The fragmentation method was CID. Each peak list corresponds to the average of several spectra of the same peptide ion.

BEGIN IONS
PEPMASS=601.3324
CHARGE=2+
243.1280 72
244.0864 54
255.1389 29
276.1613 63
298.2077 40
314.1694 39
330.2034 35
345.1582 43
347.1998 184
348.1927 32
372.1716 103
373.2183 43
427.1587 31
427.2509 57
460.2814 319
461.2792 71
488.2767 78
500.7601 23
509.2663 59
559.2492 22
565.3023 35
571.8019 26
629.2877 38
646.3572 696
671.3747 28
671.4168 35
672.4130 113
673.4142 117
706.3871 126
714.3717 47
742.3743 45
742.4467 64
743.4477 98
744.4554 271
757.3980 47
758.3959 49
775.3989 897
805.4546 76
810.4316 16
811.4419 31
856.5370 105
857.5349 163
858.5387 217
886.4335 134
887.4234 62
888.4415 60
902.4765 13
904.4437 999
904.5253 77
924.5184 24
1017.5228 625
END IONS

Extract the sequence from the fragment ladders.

Precursor m/z = 601.3324, charge = 2+, neutral mass = 1200.650 Da.

y ions: C-terminus first, starting mass water plus a proton (19.018):
y2 276.1613: +257.1435 = maybe E + K, or R + T; order not shown
y3 347.1998: +71.0385 = A
y4 460.2814: +113.0816 = L/I
y5 646.3572: +186.0758 = W
y6 775.3989: +129.0417 = E
y7 904.4437: +129.0448 = E
y8 1017.5228: +113.0791 = L/I
Spacing between the final y ion and MH+: 184.13 = maybe A + L/I; order not shown

The b series is read from the N-terminus and starts from a proton (1.007):
b 298.2077: +297.2004 = a stretch that the mass alone does not identify
b 427.2509: +129.0432 = E
b 742.3743: +315.1234 = maybe E + W; order not shown

So far the sequence reads <gap 184.13>LEEWLA<gap 257.1435>, with masses in place of the unread parts. Read L as L or I.

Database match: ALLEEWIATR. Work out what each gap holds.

AL accounts for the 184.13 gap (calc. 184.121).
TR accounts for the 257.1435 gap (calc. 257.149).
Peptide mass: 1200.650 Da (calculated).

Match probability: 99%
Matched peaks: int. LE (243.1280), y2 (276.1613), b3 (298.2077), y3 (347.1998), int. LEE (372.1716), b4 (427.2509), y4 (460.2814), y4 13C (461.2792), y8-NH3++ (500.7601), y8++ (509.2663), y5 (646.3572), a6 (714.3717), b6 (742.3743), y6-H2O (757.3980), y6 (775.3989), y7-H2O (886.4335), y7-NH3 (887.4234), y7-NH3 13C (888.4415), y7 (904.4437), y8 (1017.5228)